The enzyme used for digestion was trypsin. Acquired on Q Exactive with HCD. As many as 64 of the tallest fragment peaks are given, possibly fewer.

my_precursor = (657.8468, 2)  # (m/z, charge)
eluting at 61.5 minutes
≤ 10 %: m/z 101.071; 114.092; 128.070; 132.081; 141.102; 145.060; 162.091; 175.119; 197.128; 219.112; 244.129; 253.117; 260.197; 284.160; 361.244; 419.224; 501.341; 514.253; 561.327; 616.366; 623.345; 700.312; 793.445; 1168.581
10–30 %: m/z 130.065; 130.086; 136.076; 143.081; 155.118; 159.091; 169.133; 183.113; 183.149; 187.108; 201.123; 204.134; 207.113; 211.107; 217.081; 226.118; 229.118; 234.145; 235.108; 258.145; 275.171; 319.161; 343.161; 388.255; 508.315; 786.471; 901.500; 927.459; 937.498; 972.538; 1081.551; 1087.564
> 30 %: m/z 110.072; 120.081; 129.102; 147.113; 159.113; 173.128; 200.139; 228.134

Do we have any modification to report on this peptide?
Yes. Modification(s): deamidation on N5.

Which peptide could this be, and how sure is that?
NLDAN(+0.98)GIDLIQK (very strong, 99%)

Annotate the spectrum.
ion	m/z
a2	200.14
y1-H2O	129.10
b2	228.13
y1	147.11
y1-NH3	130.09
y10	1087.56
y8	901.50
y2-NH3	258.15
y3	388.26
b3	343.16
b2-NH3	211.11
y7	786.47
y9	972.54
y2	275.17
y5	616.37
y4	501.34
Imm-Q	101.07
b11	1168.58